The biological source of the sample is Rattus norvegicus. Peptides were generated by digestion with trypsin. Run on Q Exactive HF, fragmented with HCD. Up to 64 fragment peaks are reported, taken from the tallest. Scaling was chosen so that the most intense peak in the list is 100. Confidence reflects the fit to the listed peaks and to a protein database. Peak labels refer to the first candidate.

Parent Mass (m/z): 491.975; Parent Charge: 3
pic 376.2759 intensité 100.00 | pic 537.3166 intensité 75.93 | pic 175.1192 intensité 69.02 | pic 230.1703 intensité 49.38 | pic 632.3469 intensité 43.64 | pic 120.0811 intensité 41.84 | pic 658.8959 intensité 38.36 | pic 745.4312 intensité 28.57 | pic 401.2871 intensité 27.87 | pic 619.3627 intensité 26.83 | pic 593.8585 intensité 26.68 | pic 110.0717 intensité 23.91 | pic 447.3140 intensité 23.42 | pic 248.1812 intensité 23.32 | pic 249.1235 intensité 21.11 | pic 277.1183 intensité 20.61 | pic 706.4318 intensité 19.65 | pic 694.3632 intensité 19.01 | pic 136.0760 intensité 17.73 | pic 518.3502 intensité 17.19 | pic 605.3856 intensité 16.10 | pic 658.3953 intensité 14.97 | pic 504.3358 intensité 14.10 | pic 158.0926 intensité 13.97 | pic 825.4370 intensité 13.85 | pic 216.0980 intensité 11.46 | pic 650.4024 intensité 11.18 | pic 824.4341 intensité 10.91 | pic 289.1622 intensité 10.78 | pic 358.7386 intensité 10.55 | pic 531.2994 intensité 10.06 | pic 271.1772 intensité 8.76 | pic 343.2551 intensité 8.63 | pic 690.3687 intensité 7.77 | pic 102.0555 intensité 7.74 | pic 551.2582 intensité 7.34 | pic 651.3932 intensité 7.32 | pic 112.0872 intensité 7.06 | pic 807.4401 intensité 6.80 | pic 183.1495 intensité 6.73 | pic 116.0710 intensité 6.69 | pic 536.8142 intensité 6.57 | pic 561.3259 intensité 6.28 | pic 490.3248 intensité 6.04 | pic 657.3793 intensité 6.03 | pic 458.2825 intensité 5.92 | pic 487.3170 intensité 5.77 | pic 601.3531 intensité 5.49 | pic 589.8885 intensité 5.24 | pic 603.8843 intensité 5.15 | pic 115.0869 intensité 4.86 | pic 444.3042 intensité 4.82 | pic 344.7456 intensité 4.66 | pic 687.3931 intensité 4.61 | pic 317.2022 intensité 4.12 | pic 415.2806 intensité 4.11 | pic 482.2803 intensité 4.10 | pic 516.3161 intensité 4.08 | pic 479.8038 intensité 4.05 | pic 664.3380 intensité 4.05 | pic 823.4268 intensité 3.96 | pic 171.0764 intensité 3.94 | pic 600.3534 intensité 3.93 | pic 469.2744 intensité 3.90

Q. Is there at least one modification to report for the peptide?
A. Yep: a TMT 6/10/11-plex tag on the N-terminus and a TMT 6/10/11-plex tag on K1.

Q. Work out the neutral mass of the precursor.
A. Taking the proton mass 1.00728 off the m/z and then multiplying by 3 gives 1472.903 Da.

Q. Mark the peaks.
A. y(1) +R (175.1192), y(3) +LL (401.2871), y(4) +D (516.3161), b(2)^2 +[TMT6plex]-K[TMT6plex]E (358.7386), b(3)^2 +I (415.2806), b(4)^2 +E (479.8038), b(5)^2 +D (537.3166), b(6)^2 +L (593.8585), b(7)^2 +L (650.4024), y(1)-17 (158.0926), y(2)-17 (271.1772), imm E (102.0555), imm R-17 (112.0872), intact tag (230.1703)

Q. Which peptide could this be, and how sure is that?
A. [TMT6plex]-K[TMT6plex]EIEDLLR (near certain)

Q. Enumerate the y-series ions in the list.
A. y1, y3 and y4.